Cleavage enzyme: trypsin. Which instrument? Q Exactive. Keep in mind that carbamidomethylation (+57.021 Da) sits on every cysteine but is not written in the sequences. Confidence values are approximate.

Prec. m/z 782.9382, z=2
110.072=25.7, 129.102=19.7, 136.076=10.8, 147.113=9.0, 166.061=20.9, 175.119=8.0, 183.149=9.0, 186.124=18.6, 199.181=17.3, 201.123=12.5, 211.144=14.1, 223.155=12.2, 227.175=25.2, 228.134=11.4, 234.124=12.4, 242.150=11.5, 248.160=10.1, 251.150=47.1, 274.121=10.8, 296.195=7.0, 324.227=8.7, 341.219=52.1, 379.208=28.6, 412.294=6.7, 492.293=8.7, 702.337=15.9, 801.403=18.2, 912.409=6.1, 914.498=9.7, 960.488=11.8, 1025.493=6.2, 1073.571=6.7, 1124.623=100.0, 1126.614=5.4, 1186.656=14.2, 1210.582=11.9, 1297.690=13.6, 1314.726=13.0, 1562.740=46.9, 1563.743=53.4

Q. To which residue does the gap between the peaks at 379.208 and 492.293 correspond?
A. Difference 113.085, in line with leucine or isoleucine (L/I) (residue mass 113.084).

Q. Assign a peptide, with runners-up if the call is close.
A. IHQLLDQVEQITK (99%)

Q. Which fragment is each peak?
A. 251.150 b(2)+ | 379.208 b(3)+ | 110.072 imm. H | 129.102 y(1)-H2O+ | 1186.656 y(10)+ | 1297.690 y(11)-NH3+ | 1314.726 y(11)+ | 223.155 a(2)+ | 960.488 y(8)+ | 248.160 y(2)+ | 147.113 y(1)+ | 492.293 b(4)+ | 1073.571 y(9)+

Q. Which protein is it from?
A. Transmembrane emp24 domain-containing protein eca (LOC412554, A0A7M7R5U1), residues 148 to 160.

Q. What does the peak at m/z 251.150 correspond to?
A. Ion: b(2)+. m/z: 251.150. Corresponds to the first 2 residues (IH), charge 1+.

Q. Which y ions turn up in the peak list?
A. y1, y2, y8, y9, y10 and y11.

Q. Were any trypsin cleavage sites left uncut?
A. None.